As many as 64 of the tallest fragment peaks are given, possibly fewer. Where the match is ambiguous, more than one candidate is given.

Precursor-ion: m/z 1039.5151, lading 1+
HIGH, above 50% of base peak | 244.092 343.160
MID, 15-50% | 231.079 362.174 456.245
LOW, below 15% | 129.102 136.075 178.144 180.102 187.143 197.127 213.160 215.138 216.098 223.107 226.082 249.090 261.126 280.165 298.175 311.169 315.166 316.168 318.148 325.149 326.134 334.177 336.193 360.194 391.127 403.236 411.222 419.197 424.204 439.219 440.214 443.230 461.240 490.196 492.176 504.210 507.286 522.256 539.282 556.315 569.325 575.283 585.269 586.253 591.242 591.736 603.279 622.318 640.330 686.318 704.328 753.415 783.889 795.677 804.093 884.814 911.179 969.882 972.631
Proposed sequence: NEVIM(ox)TIGF
ID confidence: secure
Mods: oxidation on M5 | Calculated monoisotopic mass: 1038.5056 Da | Precursor mass error: +2.2 ppm | Matched intensity: 70% | Bonds covered: 6 of 8 | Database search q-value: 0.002 | Source protein: Translation initiation factor eIF2B subunit beta (EIF2B2, P49770) | Protein's organism: Homo sapiens | Observed mass: 1038.508 Da | Residues whose order the peaks leave open: N1-E2, G8-F9
Peak annotations: 187.14 (int TI-CO); 197.13 (int TI-H2O); 213.16 (int VI); 215.14 (int TI); 216.10 (a2); 223.11 (y2); 231.08 (int M(ox)T-H2O); 244.09 (b2); 249.09 (int M(ox)T); 261.13 (int IM(ox)); 315.17 (a3); 336.19 (y3); 343.16 (b3); 360.19 (int VIM(ox)); 362.17 (int IM(ox)T); 419.20 (int M(ox)TIG); 439.22 (b4-NH3); 456.25 (b4); 461.24 (int VIM(ox)T); 539.28 (b5-CH4SO); 575.28 (a5); 585.27 (b5-H2O); 586.25 (b5-NH3); 603.28 (b5); 640.33 (b6-CH4SO); 686.32 (b6-H2O); 704.33 (b6); 753.42 (b7-CH4SO)

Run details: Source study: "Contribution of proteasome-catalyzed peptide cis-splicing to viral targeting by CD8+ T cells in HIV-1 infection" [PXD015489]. The sample comes from Homo sapiens. Experimental condition: strain: C8166; material: T cell line cells; treatment: uninfected; extract: HLA class I-bound peptides (W6/32 immunoprecipitation). No protease step here; the peptides were measured undigested. Measured on Orbitrap Fusion Lumos.